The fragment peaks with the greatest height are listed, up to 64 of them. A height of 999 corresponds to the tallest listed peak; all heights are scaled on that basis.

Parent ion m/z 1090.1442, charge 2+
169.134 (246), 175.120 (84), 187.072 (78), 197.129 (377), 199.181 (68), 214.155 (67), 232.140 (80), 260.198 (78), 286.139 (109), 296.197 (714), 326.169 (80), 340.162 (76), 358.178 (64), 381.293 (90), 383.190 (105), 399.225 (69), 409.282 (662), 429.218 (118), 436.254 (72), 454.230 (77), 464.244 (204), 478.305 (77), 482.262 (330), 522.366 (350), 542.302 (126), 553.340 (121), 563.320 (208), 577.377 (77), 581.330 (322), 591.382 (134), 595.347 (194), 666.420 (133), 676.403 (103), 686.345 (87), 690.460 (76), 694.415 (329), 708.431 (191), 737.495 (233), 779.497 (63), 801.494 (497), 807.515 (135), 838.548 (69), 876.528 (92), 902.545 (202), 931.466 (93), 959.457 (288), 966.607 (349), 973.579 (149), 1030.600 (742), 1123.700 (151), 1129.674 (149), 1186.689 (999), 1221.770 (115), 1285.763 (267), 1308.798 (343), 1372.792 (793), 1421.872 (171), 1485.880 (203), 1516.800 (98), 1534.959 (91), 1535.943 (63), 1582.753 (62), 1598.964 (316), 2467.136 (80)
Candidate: EGVPVVLISVGVGATPLM[Oxidation]AILK [0.99]
Modifications: oxidation on M18
Formula: C100H175N23O28S
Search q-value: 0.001
Protein: nitric oxide dioxygenase (SMACR_05696, A0A8S8ZP45)
Protein's organism: Sordaria macrospora
Precursor neutral mass: 2178.274 Da
Order not shown by the fragments: E1-G2, P16-I20, L21-K22
Ions assigned: 260.198 y2; 801.494 y7; 902.545 y8; 973.579 y9; 1030.600 y10; 1129.674 y11; 1186.689 y12; 1285.763 y13; 1372.792 y14; 1485.880 y15; 1598.964 y16; 187.072 b2; 286.139 b3; 383.190 b4; 482.262 b5; 581.330 b6; 694.415 b7; 737.495 y7-CH4SO; 838.548 y8-CH4SO; 966.607 y10-CH4SO; 1308.798 y14-CH4SO; 1421.872 y15-CH4SO; 1534.959 y16-CH4SO; 563.320 b6-H2O; 676.403 b7-H2O; 876.528 b9-H2O; 553.340 a6; 666.420 a7; 169.134 internal VP-CO; 197.129 internal VP; 296.197 internal VPV; 358.178 internal PLM[Oxidation]; 409.282 internal PVVL; 429.218 internal PLM[Oxidation]A; 522.366 internal PVVLI; 542.302 internal PLM[Oxidation]AI

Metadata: The material is from Sordaria macrospora. The study establishes TurboID-based proximity labeling (BioID) in the filamentous fungus Sordaria macrospora, using the STRIPAK complex interactor SCI1 as bait. Four biological replicates of a deletion strain complemented with SCI1-TurboID and four of a control strain expressing free TurboID were biotin-boosted, and biotinylated proteins were affinity-enriched and quantified label-free. Recorded for this sample: material: mycelium; medium: Sordaria Westergaard's medium with 50 nM biotin and 40 mg/L arginine; time: 4 days growth; treatment: biotin boost 10 µM, 30 min; extract: biotin affinity purification (Strep-Tactin). Digestion: trypsin. These spectra were measured on Q Exactive HF. Peaks come from MaxQuant's processed lists, in which most multiply charged fragments are given as 1+.